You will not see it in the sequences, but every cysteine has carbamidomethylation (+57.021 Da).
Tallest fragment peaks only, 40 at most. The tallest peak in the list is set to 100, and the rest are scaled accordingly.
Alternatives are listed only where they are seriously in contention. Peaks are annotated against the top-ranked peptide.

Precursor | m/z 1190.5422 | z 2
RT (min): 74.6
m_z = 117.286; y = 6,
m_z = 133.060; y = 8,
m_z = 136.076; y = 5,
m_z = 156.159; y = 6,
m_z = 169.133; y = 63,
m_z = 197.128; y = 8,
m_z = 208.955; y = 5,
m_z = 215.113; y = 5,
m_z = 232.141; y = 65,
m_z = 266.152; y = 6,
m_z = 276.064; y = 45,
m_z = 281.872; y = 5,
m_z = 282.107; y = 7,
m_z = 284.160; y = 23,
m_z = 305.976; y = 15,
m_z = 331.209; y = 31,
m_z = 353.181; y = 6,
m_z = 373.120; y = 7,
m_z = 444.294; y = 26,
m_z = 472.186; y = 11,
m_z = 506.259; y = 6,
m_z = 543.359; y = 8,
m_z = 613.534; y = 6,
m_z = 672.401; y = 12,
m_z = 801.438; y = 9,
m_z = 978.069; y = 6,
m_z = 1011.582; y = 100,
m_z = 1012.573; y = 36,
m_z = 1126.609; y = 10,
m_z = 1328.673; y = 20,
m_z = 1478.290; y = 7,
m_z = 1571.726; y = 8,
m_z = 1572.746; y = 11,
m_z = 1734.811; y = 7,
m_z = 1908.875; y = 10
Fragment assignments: {"y2 +GR": 232.141, "y3 +V": 331.209, "y4 +I": 444.294, "y5 +V": 543.359, "y6 +E": 672.401, "y7 +E": 801.438, "y9 +PL": 1011.582, "y10 +D": 1126.609, "y11 +W[Oxidation]": 1328.673, "y14 +YNE": 1734.811, "y16 +SS": 1908.875, "b2 +DC": 276.064, "b3 +P": 373.120, "b4 +V": 472.186, "y2-NH3": 215.113, "internal PV-CO": 169.133, "internal PV": 197.128, "internal PVS-H2O": 266.152, "internal PVS": 284.160, "imm. Y": 136.076}
Best candidate: DCPVSSYNEW[Oxidation]DPLEEVIVGR (probable)
Modified residues: oxidation on W10
Elemental formula: C103H154N26O37S
Theoretical neutral mass: 2379.0689 Da
Precursor mass error: +0.4 ppm
Measured neutral mass: 2379.070 Da

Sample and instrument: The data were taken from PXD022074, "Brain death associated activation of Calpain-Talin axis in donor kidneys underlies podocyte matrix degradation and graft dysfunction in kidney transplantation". The sample originates from Homo sapiens. Recorded for this sample: run type: fraction series; material: kidney cortex biopsy, pooled; fraction: gel slice 14. The digest was prepared with trypsin. What were the spectra measured on? Q Exactive HF.